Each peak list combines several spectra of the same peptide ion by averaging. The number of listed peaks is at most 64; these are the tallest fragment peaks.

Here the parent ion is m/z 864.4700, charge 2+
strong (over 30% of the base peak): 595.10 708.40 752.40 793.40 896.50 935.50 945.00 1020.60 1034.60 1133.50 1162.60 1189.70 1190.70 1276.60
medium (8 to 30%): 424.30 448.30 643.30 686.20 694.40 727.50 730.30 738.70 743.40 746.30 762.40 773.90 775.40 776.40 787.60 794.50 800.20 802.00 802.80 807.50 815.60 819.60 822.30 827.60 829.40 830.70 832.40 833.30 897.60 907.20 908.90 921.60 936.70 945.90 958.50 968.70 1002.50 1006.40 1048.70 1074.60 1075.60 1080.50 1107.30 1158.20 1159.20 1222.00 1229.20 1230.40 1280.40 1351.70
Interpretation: Q(-17.03)LAGVNQVQVLFATEK (confident)
PTMs: cyclisation to pyroglutamate on Q1
Calculated mass: 1726.9254 Da
Intensity explained: 47%
Backbone bonds with an ion: 10 of 15
Source protein: Zinc/cadmium/lead-transporting P-type ATPase (zntA, P37617)
Location: 72-87
Protein's organism: Escherichia coli
Annotation: 935.50 = y8, 1276.60 = y11, 1020.60 = b10, 793.40 = b8, 708.40 = y6, 1034.60 = y9, 1133.50 = b11, 752.40 = y14++, 595.10 = y5, 1162.60 = y10, 776.40 = b8-NH3, 694.40 = b7, 807.50 = y7, 794.50 = b8 13C, 448.30 = y4, 424.30 = a5, 775.40 = b8-H2O, 1351.70 = b13, 921.60 = b9, 1002.50 = b10-H2O

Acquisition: This sample is of Escherichia coli origin. Spectra were acquired by CID fragmentation. Fragment masses are of low resolution, good to about 0.5 m/z.